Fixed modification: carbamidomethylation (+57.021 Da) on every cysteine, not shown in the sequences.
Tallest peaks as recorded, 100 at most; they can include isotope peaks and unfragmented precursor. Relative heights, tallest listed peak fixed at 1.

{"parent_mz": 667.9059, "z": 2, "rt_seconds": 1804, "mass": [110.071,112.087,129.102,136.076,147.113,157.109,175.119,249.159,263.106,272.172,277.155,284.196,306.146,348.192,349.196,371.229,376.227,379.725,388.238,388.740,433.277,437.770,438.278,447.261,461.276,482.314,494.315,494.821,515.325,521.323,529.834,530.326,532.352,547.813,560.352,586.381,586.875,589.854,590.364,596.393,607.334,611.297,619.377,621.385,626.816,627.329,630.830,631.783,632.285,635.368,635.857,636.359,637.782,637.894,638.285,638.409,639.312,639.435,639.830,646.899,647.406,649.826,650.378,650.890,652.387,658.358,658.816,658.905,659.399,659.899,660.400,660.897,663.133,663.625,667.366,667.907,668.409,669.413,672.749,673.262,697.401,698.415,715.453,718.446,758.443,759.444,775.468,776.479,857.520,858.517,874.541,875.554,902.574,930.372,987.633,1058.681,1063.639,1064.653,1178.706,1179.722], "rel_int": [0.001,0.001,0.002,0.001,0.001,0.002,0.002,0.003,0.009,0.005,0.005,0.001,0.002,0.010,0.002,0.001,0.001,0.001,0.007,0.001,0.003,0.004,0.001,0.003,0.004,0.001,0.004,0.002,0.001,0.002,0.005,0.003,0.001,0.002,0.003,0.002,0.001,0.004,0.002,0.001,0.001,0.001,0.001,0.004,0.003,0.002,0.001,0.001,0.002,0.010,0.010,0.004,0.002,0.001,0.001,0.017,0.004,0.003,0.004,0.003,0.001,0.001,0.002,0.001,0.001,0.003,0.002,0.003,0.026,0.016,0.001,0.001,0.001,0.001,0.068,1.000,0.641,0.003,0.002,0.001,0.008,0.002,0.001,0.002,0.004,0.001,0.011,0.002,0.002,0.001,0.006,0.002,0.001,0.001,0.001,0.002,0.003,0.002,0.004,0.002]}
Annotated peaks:
y1 +R: 175.119
y2 +P: 272.172
y5 +PLR: 638.409
y6 +H: 775.468
y6^2: 388.238
y7 +V: 874.541
y7^2: 437.770
y8 +I: 987.633
y8^2: 494.315
y9^2 +A: 529.834
y10^2 +L: 586.381
b2 +YL: 277.155
b3 +A: 348.192
b4 +I: 461.276
b5 +V: 560.352
b6 +H: 697.401
b9 +PLR: 1063.639
y1-H2O: 157.109
y5-NH3: 621.385
y6-NH3: 758.443
y6-NH3^2: 379.725
y7-NH3: 857.520
y9-NH3^2: 521.323
a2: 249.159
a4: 433.277
a5: 532.352
a6: 669.413
precursor-H2O^2: 658.905
precursor-NH3^2: 659.399
precursor^2: 667.907
int(AIV): 284.196
H immonium: 110.071
R-NH3 immonium: 112.087
Y immonium: 136.076
b3 13C: 349.196
y6^2 13C: 388.740
y8^2 13C: 494.821
precursor-NH3^2 13C: 659.899
precursor-NH3^2 13C2: 660.400
precursor-NH3^2 13C3: 660.897
precursor^2 13C: 668.409
y6-NH3 13C: 759.444
y7-NH3 13C: 858.517
Match: YLAIVHPLRPR, probability 0.99
Modifications: none | Monoisotopic mass: 1333.7983 Da | Precursor mass error: -0.8 ppm | Matched intensity: 90% | Stretches of unproven order: P7-R9

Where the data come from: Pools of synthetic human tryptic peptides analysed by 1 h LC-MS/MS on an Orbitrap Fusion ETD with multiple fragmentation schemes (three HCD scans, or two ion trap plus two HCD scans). Sample details: run type: standard. The fragmentation method was HCD. Source: synthetic peptides.